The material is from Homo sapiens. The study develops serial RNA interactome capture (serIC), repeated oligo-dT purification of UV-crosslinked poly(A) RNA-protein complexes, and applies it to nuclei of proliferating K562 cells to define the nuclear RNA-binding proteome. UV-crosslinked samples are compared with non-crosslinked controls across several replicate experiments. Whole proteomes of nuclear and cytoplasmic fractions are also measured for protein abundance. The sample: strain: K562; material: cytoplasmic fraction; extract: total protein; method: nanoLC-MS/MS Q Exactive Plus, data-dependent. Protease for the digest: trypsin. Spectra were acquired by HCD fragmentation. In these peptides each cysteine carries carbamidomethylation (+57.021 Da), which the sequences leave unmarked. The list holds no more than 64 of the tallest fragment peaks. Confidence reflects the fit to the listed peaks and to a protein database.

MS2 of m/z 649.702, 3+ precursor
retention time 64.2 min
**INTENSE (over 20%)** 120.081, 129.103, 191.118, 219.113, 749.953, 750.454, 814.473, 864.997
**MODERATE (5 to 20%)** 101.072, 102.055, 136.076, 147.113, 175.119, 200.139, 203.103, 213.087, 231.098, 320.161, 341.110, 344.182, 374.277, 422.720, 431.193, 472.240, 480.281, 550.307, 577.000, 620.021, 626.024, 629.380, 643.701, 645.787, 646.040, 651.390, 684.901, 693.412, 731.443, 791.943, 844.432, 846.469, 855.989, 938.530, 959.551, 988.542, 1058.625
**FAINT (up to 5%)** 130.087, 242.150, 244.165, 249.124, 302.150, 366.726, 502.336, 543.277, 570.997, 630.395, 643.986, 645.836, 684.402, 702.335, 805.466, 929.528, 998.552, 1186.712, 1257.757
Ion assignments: 147.113: y1 | 374.277: y3 | 502.336: y4 | 630.395: y5 | 731.443: y6 | 846.469: y7 | 959.551: y8 | 480.281: y8++ | 1058.625: y9 | 1186.712: y10 | 1257.757: y11 | 629.380: y11++ | 693.412: y12++ | 749.953: y13++ | 814.473: y14++ | 864.997: y15++ | 577.000: y15+++ | 938.530: y16++ | 626.024: y16+++ | 219.113: b2 | 320.161: b3 | 988.542: b9 | 129.103: y1-H2O | 130.087: y1-NH3 | 684.402: y12-H2O++ | 684.901: y12-NH3++ | 805.466: y14-H2O++ | 855.989: y15-H2O++ | 929.528: y16-H2O++ | 302.150: b3-H2O | 431.193: b4-H2O | 191.118: a2 | 643.701: parent-H2O+++ | 200.139: int(AK) | 203.103: int(TE-CO) | 213.087: int(TE-H2O) | 231.098: int(TE) | 242.150: int(LQ) | 249.124: int(FT) | 344.182: int(TEL) | 472.240: int(TELQ) | 101.072: Q immonium | 102.055: E immonium | 120.081: F immonium | 750.454: y13++ iso1
Interpretation: AFTELQAKVIDTQQKVK
Posterior probability: 99%
Matched intensity: 85%
Cleavages seen: 15 of 16
Protein match: Prefoldin subunit 1 (PFDN1, O60925)
Species: Homo sapiens
Observed mass: 1946.084 Da
Residues the ladder does not order: K15-V16